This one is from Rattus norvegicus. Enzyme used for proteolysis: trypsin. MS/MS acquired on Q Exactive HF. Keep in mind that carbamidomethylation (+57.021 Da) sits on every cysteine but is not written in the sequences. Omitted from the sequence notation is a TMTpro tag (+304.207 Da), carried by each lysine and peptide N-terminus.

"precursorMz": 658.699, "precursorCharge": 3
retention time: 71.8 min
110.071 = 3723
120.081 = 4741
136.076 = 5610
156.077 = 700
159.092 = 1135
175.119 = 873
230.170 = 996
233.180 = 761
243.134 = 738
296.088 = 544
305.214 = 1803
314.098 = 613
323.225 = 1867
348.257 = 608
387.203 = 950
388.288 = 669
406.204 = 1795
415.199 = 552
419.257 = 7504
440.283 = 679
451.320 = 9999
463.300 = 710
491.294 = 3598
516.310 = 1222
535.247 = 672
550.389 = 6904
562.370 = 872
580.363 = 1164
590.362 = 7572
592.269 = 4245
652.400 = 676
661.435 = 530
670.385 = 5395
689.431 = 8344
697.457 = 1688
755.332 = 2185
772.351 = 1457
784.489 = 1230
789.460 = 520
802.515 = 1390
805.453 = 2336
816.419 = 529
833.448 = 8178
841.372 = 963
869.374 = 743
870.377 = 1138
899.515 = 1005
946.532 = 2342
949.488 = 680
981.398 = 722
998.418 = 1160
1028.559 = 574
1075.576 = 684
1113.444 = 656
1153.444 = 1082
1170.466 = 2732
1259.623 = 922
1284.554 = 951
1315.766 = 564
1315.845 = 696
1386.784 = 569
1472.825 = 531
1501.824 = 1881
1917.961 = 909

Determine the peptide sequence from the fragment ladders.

At charge 3+, a precursor m/z of 658.699 gives a neutral mass of 1973.075 Da.

y series read C-terminus first; origin at water plus a proton (19.018):
y1 451.320: +432.302 = K(+304.21)
y2 550.389: +99.069 = V
y3 697.457: +147.068 = F
y4 784.489: +87.032 = S
y5 899.515: +115.026 = D
y6 1028.559: +129.044 = E
MH+ exceeds the last y ion by 945.52, corresponding to a stretch that the mass alone does not identify

b series read N-terminus first; origin at a proton (1.007):
b1 419.257: +418.250 = N with the terminal +304.21
b2 516.310: +97.053 = P
b4 670.385: +154.075 = possibly G + P
b5 833.448: +163.063 = Y
b6 946.532: +113.084 = L/I
b7 1075.576: +129.044 = E

These steps get as far as NP<154.075>YLEDSFVK, leaving the gaps open. I and L are not distinguished.

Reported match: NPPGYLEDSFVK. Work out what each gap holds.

- PG: calculated 154.074, observed 154.075
Calculated mass 1973.076 Da; observed 1973.075 Da.

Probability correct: 0.99
Explained peaks: y1 +K 451.320, y2 +V 550.389, y3 +F 697.457, y4 +S 784.489, y5 +D 899.515, y6 +E 1028.559, b1 +N 419.257, b2 +P 516.310, b4 +PG 670.385, b5 +Y 833.448, b6 +L 946.532, b7 +E 1075.576, b5-NH3 816.419, b9-H2O 1259.623, a5 805.453, int. LE 243.134, int. PPGY 415.199, Imm-F 120.081, Imm-Y 136.076, cleaved tag 305.214